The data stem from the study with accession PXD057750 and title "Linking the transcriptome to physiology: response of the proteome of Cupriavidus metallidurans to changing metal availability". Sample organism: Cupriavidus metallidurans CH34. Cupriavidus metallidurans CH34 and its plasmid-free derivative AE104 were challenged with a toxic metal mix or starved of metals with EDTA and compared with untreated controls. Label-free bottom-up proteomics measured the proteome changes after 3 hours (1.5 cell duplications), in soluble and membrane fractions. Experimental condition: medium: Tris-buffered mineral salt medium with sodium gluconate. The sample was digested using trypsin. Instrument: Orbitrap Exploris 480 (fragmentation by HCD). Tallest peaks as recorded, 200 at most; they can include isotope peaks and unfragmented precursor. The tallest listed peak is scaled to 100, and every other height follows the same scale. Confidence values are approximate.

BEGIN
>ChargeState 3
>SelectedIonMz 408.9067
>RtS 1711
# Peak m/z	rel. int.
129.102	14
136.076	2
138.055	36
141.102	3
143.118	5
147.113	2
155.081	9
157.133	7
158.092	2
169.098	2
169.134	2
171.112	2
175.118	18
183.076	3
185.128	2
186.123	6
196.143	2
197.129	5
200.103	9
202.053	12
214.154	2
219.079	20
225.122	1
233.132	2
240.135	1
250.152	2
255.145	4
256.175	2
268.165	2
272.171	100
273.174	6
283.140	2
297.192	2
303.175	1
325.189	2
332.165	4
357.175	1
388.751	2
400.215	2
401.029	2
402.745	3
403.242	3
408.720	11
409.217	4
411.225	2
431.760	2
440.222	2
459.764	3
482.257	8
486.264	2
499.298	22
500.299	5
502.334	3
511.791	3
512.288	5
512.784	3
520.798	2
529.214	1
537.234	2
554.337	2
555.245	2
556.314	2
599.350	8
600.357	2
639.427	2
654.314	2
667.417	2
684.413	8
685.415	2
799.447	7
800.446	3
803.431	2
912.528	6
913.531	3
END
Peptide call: IAQLDGKPVQR
Estimated confidence: very strong
Could also be: nothing close
PTMs: none; Molecular formula: C53H93N17O16; Monoisotopic mass: 1223.6986 Da; Matched intensity: 24%; Taxon: Cupriavidus metallidurans; Neutral mass: 1223.698 Da; Cleavage: one end was not made by the enzyme; Stretches of unproven order: G6-K7, P8-V9
What each peak is: y1+ (175.118), y2+ (303.175), y4+ (499.298), y4++ (250.152), y6+ (684.413), y7+ (799.447), y8+ (912.528), y9++ (520.798), y10++ (556.314), b2+ (185.128), y1-NH3+ (158.092), y9-H2O++ (511.791), y9-NH3++ (512.288), a2+ (157.133), internal-PVQ (325.189), internal-QLD (357.175), y4+ isotope (500.299), y6+ isotope (685.415), y7+ isotope (800.446), y8+ isotope (913.531)